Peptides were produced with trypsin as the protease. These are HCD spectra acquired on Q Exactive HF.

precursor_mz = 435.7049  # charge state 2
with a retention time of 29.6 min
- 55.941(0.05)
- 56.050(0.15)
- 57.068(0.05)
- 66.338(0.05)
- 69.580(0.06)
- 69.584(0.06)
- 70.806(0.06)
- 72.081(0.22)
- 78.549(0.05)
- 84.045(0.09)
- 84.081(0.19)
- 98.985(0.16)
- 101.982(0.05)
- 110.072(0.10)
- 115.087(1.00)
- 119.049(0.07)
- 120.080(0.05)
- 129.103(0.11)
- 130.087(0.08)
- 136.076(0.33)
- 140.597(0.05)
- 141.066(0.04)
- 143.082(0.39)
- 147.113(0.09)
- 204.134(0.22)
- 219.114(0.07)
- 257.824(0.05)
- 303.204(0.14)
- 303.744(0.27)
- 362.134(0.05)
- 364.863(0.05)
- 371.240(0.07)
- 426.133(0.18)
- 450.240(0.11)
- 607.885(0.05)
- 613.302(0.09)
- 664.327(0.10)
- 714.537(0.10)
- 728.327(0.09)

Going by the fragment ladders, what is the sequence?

The precursor ion at m/z 435.7049 carries charge 2+, so its neutral mass is 869.395 Da.

y series, read from the C-terminus, starting from water plus a proton (19.018):
y1 147.113: +128.095 = K
y2 204.134: +57.021 = G
y3 303.204: +99.070 = V
y4 450.240: +147.036 = M(+15.99)
y5 613.302: +163.062 = Y
y6 728.327: +115.025 = D
Step from the last y ion to MH+: 142.08 = a mass that would fit A + A

These steps get as far as <142.08>DYM(+15.99)VGK, leaving the gaps open.

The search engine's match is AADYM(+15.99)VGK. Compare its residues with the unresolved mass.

142.08: AA, 142.074 by calculation
The peptide's calculated mass is 869.395 Da.

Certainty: very high, 99%
Ion assignments: 115.087 (a2+); 143.082 (b2+); 136.076 (imm(Y)); 204.134 (y2+); 72.081 (imm(V)); 84.081 (imm(K-NH3)); 426.133 (int DYM(+15.99)); 303.204 (y3+); 129.103 (y1-H2O+); 450.240 (y4+); 664.327 (y6-CH4SO+); 728.327 (y6+); 147.113 (y1+); 613.302 (y5+); 130.087 (y1-NH3+)